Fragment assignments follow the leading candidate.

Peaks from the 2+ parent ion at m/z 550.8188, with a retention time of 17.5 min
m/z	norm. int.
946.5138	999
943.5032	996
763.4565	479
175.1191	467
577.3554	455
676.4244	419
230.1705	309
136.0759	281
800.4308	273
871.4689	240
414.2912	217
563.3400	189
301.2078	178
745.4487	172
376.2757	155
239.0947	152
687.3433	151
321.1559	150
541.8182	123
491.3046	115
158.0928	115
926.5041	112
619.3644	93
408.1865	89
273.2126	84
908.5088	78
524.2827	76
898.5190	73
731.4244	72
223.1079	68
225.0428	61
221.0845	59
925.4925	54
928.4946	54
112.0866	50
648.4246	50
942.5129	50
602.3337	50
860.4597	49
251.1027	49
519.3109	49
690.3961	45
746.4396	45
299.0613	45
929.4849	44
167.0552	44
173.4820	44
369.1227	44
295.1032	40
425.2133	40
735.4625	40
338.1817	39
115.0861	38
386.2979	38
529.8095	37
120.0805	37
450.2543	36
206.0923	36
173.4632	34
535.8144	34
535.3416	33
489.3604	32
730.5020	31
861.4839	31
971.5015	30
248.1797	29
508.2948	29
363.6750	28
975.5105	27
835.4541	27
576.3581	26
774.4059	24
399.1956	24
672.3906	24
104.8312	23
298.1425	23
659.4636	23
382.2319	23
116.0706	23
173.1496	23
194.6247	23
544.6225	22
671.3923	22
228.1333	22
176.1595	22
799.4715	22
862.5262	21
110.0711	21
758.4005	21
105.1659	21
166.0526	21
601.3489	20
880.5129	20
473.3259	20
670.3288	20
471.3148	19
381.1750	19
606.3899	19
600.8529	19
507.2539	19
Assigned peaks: 175.1191 y1, 338.1817 y2, 425.2133 y3, 524.2827 y4, 687.3433 y5, 800.4308 y6, 301.2078 b1, 414.2912 b2, 577.3554 b3, 676.4244 b4, 763.4565 b5, 158.0928 y1-NH3, 321.1559 y2-NH3, 408.1865 y3-NH3, 507.2539 y4-NH3, 745.4487 b5-H2O, 908.5088 b6-H2O, 273.2126 a1, 386.2979 a2, 648.4246 a4, 735.4625 a5, 541.8182 parent-H2O++, 223.1079 int. SY-CO, 251.1027 int. SY, 112.0866 imm R-NH3, 136.0759 imm Y, 230.1705 cleaved tag
Ranking: {"(tmt)-ALYVSYR": "99%"}
PTMs: a TMT 6/10/11-plex tag on the N-terminus
Backbone bonds with an ion: 6 of 6
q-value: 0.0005
Protein match: Peptidase M11 gametolysin domain-containing protein (CHLRE_06g278165v5, A0A2K3DP12)
Protein positions: 530-536
Organism: Chlamydomonas reinhardtii
Neutral mass: 1099.623 Da
Order taken from the database: none

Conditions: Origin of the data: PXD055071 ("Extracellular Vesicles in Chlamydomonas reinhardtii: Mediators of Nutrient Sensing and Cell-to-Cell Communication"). The sample is from Chlamydomonas reinhardtii. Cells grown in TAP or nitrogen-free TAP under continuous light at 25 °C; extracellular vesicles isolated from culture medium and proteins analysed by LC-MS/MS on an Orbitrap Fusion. The sample: material: extracellular vesicles from culture medium. Proteins were subjected to digestion with trypsin. Fragmentation: HCD; instrument: Orbitrap Fusion.